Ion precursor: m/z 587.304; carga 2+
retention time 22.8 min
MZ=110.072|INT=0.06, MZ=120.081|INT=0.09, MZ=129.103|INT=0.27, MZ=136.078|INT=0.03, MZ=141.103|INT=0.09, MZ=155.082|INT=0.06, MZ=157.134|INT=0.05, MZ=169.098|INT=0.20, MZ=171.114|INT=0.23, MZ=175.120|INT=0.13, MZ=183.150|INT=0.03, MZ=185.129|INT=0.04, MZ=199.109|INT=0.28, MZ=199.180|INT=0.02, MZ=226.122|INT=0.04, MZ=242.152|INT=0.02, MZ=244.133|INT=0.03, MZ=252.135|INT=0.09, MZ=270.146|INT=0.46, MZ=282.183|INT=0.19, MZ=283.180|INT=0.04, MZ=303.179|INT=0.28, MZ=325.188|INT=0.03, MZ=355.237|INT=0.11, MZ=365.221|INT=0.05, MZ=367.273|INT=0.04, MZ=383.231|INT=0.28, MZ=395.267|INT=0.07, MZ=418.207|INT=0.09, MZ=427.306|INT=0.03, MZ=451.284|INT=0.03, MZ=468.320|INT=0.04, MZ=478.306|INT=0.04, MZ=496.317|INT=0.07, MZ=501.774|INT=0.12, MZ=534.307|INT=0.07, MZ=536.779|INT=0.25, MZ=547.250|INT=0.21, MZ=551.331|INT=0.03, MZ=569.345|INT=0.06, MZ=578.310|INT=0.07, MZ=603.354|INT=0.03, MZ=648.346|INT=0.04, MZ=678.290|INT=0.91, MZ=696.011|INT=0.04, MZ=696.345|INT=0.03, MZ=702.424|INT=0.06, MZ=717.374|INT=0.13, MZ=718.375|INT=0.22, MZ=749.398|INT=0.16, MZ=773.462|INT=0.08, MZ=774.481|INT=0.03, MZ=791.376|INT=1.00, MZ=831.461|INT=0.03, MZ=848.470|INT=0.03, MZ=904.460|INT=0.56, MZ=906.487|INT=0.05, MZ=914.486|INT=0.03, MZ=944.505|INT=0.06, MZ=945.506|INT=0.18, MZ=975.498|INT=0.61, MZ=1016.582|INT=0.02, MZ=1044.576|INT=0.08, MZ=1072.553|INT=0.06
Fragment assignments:
- 141.103: int. PA-28
- 157.134: int. AL-28
- 169.098: int. PA
- 171.114: a2
- 175.120: y1
- 185.129: int. AL
- 199.109: b2
- 242.152: a3
- 252.135: b3-18
- 270.146: b3
- 282.183: int. PAL
- 303.179: y3
- 355.237: a4
- 365.221: b4-18
- 383.231: b4
- 395.267: int. PALI
- 418.207: y4
- 468.320: a5
- 478.306: b5-18
- 496.317: b5
- 536.779: y10^2
- 547.250: y5
- 678.290: y6
- 791.376: y7
- 904.460: y8
- 975.498: y9
- 1072.553: y10
Interpretation: TPALIMEDGAR [almost certain, 99%]
Modified residues: none; Molecular formula: C49H84N14O17S; Calculated monoisotopic mass: 1172.5860 Da; Share of listed intensity explained: 72%; Bond coverage: 9 of 10; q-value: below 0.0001; Protein's organism: Nitratidesulfovibrio vulgaris; Observed mass: 1172.593 Da
Likely interfering peptide: LGPGVTNPYVR, charge 2, m/z 586.83; its peaks: b4 325.188, y4 534.307, y5 648.346, y6 749.398, y7 848.470

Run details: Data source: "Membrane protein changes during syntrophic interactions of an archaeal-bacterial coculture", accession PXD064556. Species listed for the study: Nitratidesulfovibrio vulgaris str. Hildenborough and Methanococcus maripaludis S2. The enzyme used for digestion was trypsin. The spectra come from Orbitrap Exploris 480, and fragmentation was by HCD.